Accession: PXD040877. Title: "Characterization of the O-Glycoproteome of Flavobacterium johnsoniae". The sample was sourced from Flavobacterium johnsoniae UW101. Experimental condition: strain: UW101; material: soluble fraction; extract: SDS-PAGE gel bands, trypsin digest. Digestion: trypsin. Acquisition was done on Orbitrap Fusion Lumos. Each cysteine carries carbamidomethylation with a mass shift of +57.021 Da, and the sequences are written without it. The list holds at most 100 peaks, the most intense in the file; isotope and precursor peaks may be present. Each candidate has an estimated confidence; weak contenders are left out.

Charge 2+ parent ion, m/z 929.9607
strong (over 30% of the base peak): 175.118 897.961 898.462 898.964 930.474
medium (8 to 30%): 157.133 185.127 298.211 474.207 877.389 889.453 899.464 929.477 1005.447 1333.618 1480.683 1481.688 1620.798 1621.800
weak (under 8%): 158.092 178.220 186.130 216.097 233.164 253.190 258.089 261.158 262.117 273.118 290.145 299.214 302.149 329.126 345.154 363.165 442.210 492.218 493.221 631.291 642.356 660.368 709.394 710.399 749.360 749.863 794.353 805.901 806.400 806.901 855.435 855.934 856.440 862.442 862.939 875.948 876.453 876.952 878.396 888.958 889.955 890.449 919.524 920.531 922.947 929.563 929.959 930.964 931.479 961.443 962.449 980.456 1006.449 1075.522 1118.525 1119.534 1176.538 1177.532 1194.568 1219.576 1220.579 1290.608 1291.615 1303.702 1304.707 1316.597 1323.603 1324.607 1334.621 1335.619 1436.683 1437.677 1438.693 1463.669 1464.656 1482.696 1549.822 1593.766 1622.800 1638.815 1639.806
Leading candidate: AIIFNTLQM[Oxidation]YRW[Oxidation]DR (90%)
Calculated mass: 1857.9196 Da
Error: -6.9 ppm
Share of listed intensity explained: 58%
Cleavages seen: 6 of 13
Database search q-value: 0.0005
From protein: Proline dehydrogenase (Fjoh_2814, A5FG39)
Protein positions: 206-219
Precursor neutral mass: 1857.907 Da
Fragment ions: a2 at 157.133, y1-NH3 at 158.092, y1 at 175.118, b2 at 185.127, b2 iso1 at 186.130, y2-NH3 at 273.118, y2 at 290.145, b3 at 298.211, b3 iso1 at 299.214, FNT-H2O internal at 345.154, FNT internal at 363.165, y3-H2O at 474.207, y3 at 492.218, y3 iso1 at 493.221, y4-NH3 at 631.291, b6-H2O at 642.356, b6 at 660.368, y5-NH3 at 794.353, p-CH4SO 2+ at 897.961, p-CH4SO 2+ iso1 at 898.462, p-CH4SO 2+ iso2 at 898.964, p-CH4SO 2+ iso3 at 899.464, p 2+ at 929.959, b11-CH4SO at 1303.702, b11-CH4SO iso1 at 1304.707, b13-CH4SO at 1620.798, b13-CH4SO iso1 at 1621.800, b13-CH4SO iso2 at 1622.800